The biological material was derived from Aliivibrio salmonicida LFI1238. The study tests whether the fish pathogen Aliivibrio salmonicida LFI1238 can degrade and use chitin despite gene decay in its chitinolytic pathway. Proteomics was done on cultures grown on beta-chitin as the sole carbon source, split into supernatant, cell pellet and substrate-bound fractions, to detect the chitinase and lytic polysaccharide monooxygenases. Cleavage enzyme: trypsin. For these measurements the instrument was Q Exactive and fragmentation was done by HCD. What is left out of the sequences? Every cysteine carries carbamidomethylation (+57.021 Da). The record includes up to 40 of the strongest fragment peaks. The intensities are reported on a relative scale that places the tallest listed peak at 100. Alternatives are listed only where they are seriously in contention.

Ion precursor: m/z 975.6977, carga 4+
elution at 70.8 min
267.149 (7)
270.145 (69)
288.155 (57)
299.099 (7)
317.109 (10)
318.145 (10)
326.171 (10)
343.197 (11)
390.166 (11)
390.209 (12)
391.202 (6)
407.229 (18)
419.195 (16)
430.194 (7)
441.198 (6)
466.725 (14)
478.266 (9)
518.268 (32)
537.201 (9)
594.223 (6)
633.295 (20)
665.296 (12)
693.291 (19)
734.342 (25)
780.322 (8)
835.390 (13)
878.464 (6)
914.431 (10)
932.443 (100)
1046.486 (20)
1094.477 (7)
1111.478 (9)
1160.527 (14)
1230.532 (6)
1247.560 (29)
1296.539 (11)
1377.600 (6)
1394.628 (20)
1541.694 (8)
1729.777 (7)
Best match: SSLMPYEM[+15.9949]GVSSINSDLETLSTFFSNNPTTDQTNR
Conf.: fairly confident
Modified residues: oxidation on M8
Calculated mass: 3898.7513 Da
Matched intensity: 83%
Cleavages seen: 15 of 34
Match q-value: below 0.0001
Residues the ladder does not order: S1-L3, P5-V10, S11-L20, S21-T22, T33-R35
Fragment assignments: 390.209 (y3) | 518.268 (y4) | 633.295 (y5) | 734.342 (y6) | 835.390 (y7) | 932.443 (y8) | 466.725 (y8++) | 1046.486 (y9) | 1160.527 (y10) | 1247.560 (y11) | 1394.628 (y12) | 1541.694 (y13) | 1729.777 (y15) | 288.155 (b3) | 419.195 (b4) | 1111.478 (b10) | 914.431 (y8-H2O) | 1230.532 (y11-NH3) | 1377.600 (y12-NH3) | 270.145 (b3-H2O) | 391.202 (a4) | 299.099 (internal NSD-H2O) | 317.109 (internal NSD) | 390.166 (internal PYE) | 430.194 (internal INSD) | 537.201 (internal PYEM[+15.9949]) | 594.223 (internal PYEM[+15.9949]G) | 693.291 (internal PYEM[+15.9949]GV)